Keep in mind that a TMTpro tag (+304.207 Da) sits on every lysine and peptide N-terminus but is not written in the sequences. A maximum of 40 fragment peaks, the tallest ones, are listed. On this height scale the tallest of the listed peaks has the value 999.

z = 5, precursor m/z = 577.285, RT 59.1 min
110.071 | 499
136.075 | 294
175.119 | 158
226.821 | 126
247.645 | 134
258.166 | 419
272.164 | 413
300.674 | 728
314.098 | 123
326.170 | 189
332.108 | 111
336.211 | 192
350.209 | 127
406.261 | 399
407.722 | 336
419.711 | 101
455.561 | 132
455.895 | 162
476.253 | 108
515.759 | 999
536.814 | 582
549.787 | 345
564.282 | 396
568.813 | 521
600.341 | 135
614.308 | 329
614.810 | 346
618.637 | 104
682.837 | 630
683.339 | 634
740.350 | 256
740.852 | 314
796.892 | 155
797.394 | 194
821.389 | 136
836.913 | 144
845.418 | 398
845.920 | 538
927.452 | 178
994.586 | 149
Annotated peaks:
175.119 → y1
247.645 → y3^2
419.711 → y7^2
476.253 → y8^2
549.787 → y9^2
614.308 → y10^2
682.837 → y11^2
455.561 → y11^3
740.350 → y12^2
796.892 → y13^2
845.418 → y14^2
406.261 → b1
272.164 → b2^2
600.341 → b3
300.674 → b3^2
350.209 → b4^2
407.722 → b5^2
515.759 → b7^2
821.389 → y7-NH3
836.913 → y14-NH3^2
314.098 → internal-DTD-H2O
326.170 → internal-PLD
332.108 → internal-DTD
110.071 → imm(H)
136.075 → imm(Y)
455.895 → y11^3 13C
614.810 → y10^2 13C
683.339 → y11^2 13C
740.852 → y12^2 13C
797.394 → y13^2 13C
845.920 → y14^2 13C
Interpretation: THGVDTDYPLDHEFITGGEYRR
Conf.: very strong
Modified residues: only the fixed ones | Share of listed intensity explained: 78% | Bond coverage: 16 of 21 | Observed mass: 2881.389 Da | Residues the ladder does not order: T6-D7, T16-E19, Y20-R21

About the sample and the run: The protease used was trypsin. Analysis was carried out on Orbitrap Fusion Lumos.